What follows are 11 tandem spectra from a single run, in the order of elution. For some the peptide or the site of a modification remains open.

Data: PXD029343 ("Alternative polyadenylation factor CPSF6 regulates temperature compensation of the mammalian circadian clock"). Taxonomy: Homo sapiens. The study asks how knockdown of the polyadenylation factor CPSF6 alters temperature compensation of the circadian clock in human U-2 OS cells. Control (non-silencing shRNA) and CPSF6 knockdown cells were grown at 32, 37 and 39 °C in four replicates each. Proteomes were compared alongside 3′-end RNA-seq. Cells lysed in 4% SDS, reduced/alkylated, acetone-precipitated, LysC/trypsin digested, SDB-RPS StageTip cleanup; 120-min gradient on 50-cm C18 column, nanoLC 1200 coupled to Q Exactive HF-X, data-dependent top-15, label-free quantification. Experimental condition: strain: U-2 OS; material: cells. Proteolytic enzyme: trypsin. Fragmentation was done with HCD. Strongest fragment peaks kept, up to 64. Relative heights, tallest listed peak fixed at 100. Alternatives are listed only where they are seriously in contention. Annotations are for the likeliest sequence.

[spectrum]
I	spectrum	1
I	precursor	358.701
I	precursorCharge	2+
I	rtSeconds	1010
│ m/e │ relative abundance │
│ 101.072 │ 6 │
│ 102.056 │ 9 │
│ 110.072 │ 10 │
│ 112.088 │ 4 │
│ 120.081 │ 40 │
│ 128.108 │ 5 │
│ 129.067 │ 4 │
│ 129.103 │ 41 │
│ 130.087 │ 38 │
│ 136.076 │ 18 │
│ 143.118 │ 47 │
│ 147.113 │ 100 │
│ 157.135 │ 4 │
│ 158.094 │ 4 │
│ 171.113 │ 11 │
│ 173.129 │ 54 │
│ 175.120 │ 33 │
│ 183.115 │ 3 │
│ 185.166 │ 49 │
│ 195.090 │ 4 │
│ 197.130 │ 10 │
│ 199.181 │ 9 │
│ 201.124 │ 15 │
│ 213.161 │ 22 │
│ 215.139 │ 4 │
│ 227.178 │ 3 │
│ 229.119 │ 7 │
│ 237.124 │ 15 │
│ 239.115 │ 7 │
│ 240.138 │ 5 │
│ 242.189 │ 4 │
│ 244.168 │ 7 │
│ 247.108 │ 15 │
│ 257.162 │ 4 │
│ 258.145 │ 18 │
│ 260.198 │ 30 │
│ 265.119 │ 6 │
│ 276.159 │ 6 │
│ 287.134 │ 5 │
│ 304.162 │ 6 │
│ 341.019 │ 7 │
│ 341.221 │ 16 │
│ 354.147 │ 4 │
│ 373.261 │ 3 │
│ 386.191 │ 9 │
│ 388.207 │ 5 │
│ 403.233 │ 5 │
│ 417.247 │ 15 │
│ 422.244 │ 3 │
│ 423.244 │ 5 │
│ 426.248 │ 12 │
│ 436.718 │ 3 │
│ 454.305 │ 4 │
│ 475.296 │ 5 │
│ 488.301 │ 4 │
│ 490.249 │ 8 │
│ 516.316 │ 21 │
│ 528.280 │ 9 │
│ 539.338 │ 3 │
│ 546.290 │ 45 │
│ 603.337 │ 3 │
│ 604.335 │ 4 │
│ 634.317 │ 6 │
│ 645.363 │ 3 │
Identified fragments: no assignments
Proposed peptides: no confident match

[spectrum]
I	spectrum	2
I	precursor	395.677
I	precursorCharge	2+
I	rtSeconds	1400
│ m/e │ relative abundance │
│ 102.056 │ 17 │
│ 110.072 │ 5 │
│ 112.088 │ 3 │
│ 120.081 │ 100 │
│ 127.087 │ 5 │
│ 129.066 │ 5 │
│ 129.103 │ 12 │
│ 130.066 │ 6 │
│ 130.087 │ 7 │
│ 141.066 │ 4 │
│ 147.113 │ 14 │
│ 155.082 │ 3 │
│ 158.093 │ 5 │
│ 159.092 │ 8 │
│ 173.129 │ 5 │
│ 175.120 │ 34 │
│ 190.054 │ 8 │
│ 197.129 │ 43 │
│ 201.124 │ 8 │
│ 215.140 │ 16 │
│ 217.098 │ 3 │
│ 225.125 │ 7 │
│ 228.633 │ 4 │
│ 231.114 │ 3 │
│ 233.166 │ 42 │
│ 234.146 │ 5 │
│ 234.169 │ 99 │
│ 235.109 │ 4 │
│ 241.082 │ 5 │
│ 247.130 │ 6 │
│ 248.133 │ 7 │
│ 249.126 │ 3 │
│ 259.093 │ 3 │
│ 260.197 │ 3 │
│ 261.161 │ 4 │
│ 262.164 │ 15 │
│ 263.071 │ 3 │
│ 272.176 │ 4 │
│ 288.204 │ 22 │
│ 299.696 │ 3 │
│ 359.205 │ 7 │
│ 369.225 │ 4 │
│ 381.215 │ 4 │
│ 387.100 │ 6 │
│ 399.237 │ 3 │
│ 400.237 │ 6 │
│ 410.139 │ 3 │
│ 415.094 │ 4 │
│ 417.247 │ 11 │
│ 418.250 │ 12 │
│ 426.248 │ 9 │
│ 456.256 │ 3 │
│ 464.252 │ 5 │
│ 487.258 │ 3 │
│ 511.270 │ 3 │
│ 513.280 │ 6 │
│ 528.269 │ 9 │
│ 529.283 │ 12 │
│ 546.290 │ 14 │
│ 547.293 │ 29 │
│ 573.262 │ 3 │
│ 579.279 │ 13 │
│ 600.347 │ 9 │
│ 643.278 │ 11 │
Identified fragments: no assignments
Proposed peptides: no confident match

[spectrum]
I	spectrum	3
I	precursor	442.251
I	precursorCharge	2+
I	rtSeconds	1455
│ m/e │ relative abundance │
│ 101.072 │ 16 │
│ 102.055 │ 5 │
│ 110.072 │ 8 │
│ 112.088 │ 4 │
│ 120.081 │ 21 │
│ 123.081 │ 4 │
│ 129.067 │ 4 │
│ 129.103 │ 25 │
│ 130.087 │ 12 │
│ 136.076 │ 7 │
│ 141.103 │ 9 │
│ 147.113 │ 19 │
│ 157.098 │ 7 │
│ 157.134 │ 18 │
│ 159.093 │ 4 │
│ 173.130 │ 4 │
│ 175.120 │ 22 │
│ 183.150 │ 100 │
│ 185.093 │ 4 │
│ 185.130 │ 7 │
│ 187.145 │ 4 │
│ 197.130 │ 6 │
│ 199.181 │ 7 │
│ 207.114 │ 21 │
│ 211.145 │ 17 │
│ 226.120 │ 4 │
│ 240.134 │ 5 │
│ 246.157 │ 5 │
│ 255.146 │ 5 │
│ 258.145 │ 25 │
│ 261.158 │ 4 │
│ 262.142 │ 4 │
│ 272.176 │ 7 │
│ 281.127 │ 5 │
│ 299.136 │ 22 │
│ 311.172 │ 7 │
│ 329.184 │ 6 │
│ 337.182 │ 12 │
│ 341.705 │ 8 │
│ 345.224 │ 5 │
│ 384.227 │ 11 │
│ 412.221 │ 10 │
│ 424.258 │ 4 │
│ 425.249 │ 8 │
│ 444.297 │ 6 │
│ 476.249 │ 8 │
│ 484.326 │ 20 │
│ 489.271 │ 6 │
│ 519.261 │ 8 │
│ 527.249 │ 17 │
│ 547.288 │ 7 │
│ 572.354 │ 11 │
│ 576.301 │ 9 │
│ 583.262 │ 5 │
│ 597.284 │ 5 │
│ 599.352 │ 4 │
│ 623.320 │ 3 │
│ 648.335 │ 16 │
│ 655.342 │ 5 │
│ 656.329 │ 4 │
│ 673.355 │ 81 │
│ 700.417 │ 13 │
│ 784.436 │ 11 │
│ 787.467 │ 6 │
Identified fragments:
* 129.10 = y1-H2O
* 130.09 = y1-NH3
* 147.11 = y1
* 183.15 = a2
* 211.15 = b2
* 262.14 = y2
* 281.13 = internal PSN-H2O
* 299.14 = internal PSN
* 337.18 = y6++
* 412.22 = internal IPSN
* 489.27 = y4
* 527.25 = internal PSNID
* 576.30 = y5
* 655.34 = y6-H2O
* 656.33 = y6-NH3
* 673.36 = y6
Proposed peptides:
1) PIPSNIDK	85%
Share of listed intensity explained: 46% | Order not fixed by the main ion series: P1-I2, N5-I6

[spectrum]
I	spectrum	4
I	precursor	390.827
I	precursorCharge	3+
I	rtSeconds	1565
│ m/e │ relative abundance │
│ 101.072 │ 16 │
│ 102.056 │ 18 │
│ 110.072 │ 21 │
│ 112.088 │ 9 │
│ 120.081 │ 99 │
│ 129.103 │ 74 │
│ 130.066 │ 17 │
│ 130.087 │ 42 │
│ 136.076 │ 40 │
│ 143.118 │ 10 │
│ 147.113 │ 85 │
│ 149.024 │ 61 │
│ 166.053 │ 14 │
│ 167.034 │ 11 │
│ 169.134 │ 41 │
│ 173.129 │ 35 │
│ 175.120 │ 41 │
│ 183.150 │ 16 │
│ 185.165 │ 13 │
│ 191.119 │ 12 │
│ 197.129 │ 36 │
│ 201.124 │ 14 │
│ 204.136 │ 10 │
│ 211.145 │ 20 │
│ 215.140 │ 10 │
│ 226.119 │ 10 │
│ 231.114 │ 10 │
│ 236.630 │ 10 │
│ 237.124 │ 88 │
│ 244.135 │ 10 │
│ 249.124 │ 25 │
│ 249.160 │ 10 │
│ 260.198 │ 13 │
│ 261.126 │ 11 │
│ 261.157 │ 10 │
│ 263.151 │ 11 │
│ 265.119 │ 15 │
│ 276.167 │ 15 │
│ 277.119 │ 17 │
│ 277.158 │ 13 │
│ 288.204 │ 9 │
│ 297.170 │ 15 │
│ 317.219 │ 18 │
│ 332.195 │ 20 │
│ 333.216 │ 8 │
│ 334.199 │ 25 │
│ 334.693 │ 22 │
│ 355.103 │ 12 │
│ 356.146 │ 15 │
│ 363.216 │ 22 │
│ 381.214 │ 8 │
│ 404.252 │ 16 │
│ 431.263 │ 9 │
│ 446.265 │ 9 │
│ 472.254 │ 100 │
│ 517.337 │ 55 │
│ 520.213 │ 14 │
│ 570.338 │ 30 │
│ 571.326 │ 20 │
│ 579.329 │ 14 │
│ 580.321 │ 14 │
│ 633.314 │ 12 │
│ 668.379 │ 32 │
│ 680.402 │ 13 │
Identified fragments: no assignments
Proposed peptides: unknown

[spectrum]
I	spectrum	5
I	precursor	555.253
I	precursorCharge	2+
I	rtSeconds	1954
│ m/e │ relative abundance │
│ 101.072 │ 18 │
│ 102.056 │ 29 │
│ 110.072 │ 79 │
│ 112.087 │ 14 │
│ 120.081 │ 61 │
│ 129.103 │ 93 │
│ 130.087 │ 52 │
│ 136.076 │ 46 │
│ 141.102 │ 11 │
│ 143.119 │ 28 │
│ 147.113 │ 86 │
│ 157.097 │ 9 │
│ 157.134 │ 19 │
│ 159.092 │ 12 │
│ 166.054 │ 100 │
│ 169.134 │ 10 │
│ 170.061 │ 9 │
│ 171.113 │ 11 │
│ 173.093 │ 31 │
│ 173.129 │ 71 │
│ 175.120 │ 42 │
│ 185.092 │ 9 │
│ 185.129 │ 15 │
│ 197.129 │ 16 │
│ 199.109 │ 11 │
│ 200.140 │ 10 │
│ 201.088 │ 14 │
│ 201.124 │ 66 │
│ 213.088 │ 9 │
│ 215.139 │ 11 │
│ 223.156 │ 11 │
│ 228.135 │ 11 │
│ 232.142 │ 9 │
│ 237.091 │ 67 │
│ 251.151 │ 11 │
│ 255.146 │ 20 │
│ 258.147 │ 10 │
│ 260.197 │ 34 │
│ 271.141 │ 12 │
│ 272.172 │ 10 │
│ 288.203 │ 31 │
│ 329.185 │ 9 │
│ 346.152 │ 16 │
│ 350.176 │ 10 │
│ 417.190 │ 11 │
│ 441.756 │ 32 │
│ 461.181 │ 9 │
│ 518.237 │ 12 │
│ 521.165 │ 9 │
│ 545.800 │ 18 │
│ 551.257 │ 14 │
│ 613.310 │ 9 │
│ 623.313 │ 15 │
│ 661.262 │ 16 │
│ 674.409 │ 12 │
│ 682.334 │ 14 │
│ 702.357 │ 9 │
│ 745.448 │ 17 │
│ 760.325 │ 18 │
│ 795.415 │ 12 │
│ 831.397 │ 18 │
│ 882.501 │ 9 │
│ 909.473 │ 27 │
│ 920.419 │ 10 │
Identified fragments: no assignments
Proposed peptides: none found

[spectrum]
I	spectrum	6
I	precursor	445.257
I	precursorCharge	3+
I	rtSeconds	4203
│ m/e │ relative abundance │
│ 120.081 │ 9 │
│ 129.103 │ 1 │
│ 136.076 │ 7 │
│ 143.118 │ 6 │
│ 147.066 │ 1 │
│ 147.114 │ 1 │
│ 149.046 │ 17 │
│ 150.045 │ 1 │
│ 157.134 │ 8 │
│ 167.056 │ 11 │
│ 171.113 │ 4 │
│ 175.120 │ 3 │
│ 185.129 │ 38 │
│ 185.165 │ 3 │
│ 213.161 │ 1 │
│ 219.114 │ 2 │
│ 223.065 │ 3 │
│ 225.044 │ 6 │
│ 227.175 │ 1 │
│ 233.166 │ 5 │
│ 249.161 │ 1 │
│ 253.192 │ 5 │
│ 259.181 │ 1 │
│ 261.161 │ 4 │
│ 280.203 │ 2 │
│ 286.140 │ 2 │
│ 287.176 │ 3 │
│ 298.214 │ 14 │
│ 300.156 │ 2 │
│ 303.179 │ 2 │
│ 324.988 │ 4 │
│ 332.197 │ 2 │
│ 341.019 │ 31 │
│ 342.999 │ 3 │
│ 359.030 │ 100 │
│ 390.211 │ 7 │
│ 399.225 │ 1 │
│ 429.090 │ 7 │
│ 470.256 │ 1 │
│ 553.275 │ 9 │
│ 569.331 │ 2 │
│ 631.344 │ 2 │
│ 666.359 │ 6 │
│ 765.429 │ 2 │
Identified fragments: no assignments
Proposed peptides: unknown

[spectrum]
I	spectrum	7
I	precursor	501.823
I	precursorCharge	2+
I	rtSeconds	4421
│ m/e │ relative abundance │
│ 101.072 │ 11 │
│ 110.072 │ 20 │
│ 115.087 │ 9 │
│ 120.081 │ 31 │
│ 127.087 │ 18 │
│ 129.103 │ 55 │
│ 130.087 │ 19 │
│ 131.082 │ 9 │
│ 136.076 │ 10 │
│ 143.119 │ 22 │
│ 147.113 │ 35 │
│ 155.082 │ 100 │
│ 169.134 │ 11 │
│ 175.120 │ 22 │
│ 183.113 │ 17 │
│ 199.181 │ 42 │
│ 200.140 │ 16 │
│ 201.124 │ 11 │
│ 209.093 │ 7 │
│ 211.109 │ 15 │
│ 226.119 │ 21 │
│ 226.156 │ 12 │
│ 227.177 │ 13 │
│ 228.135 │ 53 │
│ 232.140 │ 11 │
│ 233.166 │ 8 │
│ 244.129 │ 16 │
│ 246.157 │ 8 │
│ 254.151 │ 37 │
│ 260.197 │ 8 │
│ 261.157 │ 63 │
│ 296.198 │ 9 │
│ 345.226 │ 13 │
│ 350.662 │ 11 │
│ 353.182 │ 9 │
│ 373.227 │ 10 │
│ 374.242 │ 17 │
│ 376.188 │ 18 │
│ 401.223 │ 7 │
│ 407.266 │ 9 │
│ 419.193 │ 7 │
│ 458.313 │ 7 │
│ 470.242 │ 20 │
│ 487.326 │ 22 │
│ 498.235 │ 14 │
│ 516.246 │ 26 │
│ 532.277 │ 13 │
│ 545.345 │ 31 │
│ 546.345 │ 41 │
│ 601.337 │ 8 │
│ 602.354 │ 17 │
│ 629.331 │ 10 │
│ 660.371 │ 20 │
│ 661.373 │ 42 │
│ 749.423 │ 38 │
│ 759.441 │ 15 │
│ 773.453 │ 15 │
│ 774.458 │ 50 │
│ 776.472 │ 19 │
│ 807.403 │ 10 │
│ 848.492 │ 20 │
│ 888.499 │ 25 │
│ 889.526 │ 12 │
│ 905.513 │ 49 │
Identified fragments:
* 101.07 = Q immonium
* 120.08 = F immonium
* 129.10 = y1-H2O
* 130.09 = y1-NH3
* 147.11 = y1
* 199.18 = a2
* 227.18 = b2
* 260.20 = y2
* 407.27 = y3
* 759.44 = y6-NH3
* 776.47 = y6
Proposed peptides:
1) LLQQLFLK	50%
Probably co-isolated: LNLDSIIGR/2 at m/z 500.80, with y1 175.12, b2 228.14, y2 232.14, y3 345.23, y4 458.31, y5 545.35, y6 660.37, y7 773.45

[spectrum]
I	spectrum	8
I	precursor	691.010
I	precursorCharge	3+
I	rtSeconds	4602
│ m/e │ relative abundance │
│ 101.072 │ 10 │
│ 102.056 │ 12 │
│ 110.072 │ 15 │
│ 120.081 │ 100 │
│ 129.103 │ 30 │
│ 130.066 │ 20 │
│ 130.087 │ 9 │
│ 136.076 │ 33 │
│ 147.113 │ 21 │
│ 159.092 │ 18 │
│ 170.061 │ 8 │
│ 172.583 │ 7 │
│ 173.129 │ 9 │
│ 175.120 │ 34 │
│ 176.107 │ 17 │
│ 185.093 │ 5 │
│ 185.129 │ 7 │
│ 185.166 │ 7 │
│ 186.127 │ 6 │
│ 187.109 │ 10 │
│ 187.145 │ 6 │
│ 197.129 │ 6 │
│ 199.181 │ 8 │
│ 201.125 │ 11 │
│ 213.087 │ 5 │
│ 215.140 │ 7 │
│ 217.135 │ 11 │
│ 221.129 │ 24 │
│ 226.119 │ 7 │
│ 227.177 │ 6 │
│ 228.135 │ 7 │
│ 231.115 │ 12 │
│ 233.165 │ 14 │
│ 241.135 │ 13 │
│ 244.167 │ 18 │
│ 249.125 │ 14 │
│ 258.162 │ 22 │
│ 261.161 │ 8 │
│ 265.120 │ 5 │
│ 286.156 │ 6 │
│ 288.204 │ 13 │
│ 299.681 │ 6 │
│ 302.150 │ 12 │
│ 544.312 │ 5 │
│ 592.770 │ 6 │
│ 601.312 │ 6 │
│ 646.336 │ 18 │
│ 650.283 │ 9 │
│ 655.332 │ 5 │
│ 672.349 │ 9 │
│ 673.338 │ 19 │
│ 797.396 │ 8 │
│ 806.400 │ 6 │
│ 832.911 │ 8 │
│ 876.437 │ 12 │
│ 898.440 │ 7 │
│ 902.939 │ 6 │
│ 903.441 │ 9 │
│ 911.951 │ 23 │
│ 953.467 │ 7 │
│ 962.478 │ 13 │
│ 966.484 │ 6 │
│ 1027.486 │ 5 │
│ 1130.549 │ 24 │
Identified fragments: no assignments
Proposed peptides: no reliable match

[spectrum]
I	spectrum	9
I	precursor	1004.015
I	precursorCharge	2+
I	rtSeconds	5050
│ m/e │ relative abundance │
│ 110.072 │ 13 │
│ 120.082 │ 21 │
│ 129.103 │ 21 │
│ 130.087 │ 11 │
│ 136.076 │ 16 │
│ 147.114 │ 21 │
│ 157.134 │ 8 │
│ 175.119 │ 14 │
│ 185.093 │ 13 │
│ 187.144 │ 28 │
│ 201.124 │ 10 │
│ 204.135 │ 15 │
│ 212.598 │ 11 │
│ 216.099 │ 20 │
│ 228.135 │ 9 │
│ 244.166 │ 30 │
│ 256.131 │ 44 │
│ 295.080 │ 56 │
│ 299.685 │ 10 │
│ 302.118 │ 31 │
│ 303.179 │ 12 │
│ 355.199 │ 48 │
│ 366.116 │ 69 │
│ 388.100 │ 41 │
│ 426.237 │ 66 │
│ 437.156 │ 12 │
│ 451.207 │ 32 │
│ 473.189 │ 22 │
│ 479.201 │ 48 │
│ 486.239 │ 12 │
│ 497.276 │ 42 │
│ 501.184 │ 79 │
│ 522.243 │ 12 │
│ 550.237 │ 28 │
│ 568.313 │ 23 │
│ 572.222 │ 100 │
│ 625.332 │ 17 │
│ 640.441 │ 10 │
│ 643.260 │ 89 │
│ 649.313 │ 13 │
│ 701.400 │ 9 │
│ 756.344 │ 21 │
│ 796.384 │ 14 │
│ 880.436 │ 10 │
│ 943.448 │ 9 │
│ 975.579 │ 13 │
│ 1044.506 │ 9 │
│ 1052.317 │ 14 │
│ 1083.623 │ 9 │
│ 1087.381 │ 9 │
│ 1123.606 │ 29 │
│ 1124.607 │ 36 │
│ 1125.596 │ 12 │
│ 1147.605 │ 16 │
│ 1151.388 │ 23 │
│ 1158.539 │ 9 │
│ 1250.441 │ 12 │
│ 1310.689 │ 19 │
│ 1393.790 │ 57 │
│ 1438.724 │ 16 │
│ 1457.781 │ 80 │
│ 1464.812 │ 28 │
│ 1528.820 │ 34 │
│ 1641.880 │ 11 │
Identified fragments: no assignments
Proposed peptides: none found

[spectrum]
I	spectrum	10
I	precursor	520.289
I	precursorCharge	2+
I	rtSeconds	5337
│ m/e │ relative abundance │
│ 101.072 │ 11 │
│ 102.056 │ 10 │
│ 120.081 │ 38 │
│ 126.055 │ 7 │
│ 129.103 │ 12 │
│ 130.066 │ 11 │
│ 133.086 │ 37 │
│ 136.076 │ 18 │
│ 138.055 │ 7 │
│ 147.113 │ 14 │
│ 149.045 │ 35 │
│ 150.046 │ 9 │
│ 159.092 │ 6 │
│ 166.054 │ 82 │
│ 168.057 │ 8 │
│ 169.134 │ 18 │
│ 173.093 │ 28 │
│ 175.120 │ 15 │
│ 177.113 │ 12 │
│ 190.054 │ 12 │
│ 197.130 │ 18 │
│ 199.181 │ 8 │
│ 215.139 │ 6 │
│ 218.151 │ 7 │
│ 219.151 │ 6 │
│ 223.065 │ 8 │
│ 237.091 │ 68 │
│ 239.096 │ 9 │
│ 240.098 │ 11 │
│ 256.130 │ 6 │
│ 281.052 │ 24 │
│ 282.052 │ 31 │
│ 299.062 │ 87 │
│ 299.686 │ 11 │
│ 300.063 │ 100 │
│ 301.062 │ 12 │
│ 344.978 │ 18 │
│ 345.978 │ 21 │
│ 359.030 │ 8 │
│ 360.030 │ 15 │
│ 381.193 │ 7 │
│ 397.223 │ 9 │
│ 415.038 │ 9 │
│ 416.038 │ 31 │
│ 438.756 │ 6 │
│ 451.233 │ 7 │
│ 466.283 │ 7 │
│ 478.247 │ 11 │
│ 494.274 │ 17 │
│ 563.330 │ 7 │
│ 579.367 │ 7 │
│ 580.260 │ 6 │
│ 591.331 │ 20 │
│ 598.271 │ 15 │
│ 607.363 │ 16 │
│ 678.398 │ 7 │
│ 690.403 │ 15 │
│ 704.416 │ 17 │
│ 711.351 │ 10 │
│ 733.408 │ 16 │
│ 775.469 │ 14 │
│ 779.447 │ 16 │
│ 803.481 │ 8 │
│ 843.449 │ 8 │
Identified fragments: no assignments
Proposed peptides: no reliable match

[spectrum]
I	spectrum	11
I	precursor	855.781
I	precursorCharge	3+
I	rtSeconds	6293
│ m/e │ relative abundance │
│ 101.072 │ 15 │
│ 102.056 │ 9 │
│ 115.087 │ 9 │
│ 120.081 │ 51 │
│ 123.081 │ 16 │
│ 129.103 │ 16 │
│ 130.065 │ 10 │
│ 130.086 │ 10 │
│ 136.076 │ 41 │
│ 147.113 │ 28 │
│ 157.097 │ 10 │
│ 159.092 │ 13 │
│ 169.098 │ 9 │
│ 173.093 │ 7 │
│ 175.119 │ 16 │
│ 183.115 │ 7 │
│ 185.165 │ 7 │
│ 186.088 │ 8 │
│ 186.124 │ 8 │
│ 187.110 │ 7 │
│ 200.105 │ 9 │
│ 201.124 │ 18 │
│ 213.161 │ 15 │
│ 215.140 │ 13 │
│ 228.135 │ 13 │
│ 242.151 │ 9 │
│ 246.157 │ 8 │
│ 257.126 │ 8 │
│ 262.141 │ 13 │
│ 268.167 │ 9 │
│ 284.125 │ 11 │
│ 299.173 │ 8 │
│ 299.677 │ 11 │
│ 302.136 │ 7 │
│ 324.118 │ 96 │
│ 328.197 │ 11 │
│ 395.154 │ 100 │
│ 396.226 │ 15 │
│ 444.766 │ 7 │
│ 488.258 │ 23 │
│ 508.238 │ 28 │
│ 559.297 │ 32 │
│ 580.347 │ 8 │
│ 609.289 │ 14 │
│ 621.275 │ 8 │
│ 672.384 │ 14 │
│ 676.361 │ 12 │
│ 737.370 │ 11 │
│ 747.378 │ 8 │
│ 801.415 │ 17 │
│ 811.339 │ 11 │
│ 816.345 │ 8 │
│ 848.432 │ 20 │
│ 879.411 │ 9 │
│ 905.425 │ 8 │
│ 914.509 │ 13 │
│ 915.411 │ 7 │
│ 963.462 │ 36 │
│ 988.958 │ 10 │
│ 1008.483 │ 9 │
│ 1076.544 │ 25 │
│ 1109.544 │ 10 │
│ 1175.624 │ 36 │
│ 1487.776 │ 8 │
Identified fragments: no assignments
Proposed peptides: no confident match